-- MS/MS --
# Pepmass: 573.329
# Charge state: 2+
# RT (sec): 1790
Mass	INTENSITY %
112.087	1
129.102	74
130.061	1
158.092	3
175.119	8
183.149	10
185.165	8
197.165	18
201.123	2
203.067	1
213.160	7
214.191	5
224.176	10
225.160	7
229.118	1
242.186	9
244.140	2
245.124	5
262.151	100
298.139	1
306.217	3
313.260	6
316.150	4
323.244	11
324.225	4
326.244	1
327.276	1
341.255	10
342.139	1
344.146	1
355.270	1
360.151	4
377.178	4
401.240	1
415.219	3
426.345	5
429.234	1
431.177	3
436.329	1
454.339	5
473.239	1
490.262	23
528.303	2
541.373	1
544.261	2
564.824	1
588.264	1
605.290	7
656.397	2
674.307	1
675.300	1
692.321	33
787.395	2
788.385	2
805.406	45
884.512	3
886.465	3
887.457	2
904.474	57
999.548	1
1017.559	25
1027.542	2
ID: KLVLSDIDSR (99%)
Mods: none; Chemical formula: C49H88N14O17; Monoisotopic mass: 1144.6452 Da; Backbone bonds with an ion: 9 of 9
What each peak is:
- y1, 175.119
- y2, 262.151
- y3, 377.178
- y4, 490.262
- y5, 605.290
- y6, 692.321
- y7, 805.406
- y8, 904.474
- y9, 1017.559
- b2, 242.186
- b3, 341.255
- b4, 454.339
- b5, 541.373
- b6, 656.397
- b8, 884.512
- y1-17, 158.092
- y2-18, 244.140
- y2-17, 245.124
- y3-17, 360.151
- y4-17, 473.239
- y5-17, 588.264
- y6-18, 674.307
- y6-17, 675.300
- y7-18, 787.395
- y7-17, 788.385
- y8-18, 886.465
- y9-18, 999.548
- b2-18, 224.176
- b2-17, 225.160
- b3-18, 323.244
- b3-17, 324.225
- b4-18, 436.329
- a2, 214.191
- a3, 313.260
- a4, 426.345
- internal-LV-28, 185.165
- internal-LS, 201.123
- internal-SD, 203.067
- internal-LV, 213.160
- internal-DI, 229.118
- internal-LSD-18, 298.139
- internal-LSD, 316.150
- internal-LVL, 326.244
- internal-DID, 344.146
- internal-VLSD, 415.219
- internal-LSDI, 429.234
- internal-SDID, 431.177
- R-17 immonium, 112.087

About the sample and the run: Experimental condition: run type: standard. Fragment ions were generated by HCD. Origin: chemical peptide synthesis.